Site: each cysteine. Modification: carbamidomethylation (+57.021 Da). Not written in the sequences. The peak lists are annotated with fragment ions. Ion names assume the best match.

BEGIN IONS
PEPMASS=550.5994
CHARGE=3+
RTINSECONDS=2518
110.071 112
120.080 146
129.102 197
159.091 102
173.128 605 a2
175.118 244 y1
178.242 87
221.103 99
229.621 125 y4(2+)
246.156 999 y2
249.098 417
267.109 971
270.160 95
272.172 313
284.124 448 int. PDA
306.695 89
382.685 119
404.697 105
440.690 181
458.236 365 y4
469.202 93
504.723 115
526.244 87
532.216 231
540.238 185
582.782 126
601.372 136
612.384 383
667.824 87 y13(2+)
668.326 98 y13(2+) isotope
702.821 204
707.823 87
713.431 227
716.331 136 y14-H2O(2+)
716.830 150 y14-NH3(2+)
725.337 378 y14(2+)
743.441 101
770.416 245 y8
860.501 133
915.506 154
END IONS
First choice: TVDALLNDGAAIPDAR and a calcium ion in place of two protons (+37.947 Da), position not fixed by the fragments
Confidence in the match: 40%
Measured neutral mass: 1648.776 Da

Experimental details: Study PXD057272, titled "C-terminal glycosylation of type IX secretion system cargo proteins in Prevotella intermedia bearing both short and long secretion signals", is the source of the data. This sample is of Prevotella intermedia ATCC 25611 = DSM 20706 origin. Sample details: strain: ATCC 25611; medium: brain-heart infusion and tryptic soy broth with hemin, vitamin K and cysteine; time: 24 h growth. Digestion protease: trypsin. For these measurements the instrument was Orbitrap Fusion Lumos.